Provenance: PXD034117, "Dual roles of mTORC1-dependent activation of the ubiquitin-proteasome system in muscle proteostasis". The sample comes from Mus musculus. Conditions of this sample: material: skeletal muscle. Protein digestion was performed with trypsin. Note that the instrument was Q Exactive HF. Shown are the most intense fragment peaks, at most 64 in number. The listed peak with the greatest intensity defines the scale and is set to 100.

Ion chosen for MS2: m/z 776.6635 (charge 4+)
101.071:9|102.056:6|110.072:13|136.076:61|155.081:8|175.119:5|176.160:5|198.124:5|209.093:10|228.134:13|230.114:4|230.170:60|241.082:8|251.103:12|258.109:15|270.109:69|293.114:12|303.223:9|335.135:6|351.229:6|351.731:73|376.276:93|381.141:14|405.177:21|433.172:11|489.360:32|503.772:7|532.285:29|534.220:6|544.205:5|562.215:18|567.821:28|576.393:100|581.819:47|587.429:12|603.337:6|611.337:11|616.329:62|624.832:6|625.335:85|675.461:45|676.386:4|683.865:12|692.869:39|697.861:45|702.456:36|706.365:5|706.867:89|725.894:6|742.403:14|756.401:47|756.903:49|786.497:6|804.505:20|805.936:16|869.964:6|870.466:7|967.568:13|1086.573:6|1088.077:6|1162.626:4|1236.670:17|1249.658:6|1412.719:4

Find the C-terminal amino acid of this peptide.
K, lysine.

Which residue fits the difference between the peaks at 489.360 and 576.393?
Observed difference: 87.033. Matching residue: serine (S). Residue mass: 87.032.

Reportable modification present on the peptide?
Affirmative: a TMT 6/10/11-plex tag on the N-terminus, a TMT 6/10/11-plex tag on K1, carbamidomethylation on C5 and a TMT 6/10/11-plex tag on K22.

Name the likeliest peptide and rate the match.
[TMT6plex]-K[TMT6plex]DGSC[Carbamidomethyl]GVSYVVQEPGDYEVSIK[TMT6plex]
Confidence in the match: 99%
Next best: n/a

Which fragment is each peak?
| m/z | ion |
|---|---|
| 101.071 | immonium Q |
| 102.056 | immonium E |
| 136.076 | immonium Y |
| 155.081 | PG internal |
| 228.134 | VQ internal |
| 230.114 | QE-28 internal |
| 230.170 | intact tag |
| 251.103 | SY internal |
| 258.109 | QE internal |
| 270.109 | PGD internal |
| 293.114 | YE internal |
| 351.731 | b2^2+ |
| 376.276 | y1 |
| 433.172 | PGDY internal |
| 489.360 | y2 |
| 503.772 | b5^2+ |
| 532.285 | b6^2+ |
| 562.215 | PGDYE internal |
| 576.393 | y3 |
| 581.819 | b7^2+ |
| 587.429 | b1 |
| 616.329 | b8-18^2+ |
| 625.335 | b8^2+ |
| 675.461 | y4 |
| 697.861 | b9-18^2+ |
| 702.456 | b2 |
| 706.867 | b9^2+ |
| 756.401 | b10^2+ |
| 756.903 | b10^2+ M+1 |
| 786.497 | y5-18 |
| 804.505 | y5 |
| 805.936 | b11^2+ |
| 869.964 | b12^2+ |
| 870.466 | b12^2+ M+1 |
| 967.568 | y6 |
| 1162.626 | b7 |
| 1236.670 | y9 |
| 1249.658 | b8 |
| 1412.719 | b9 |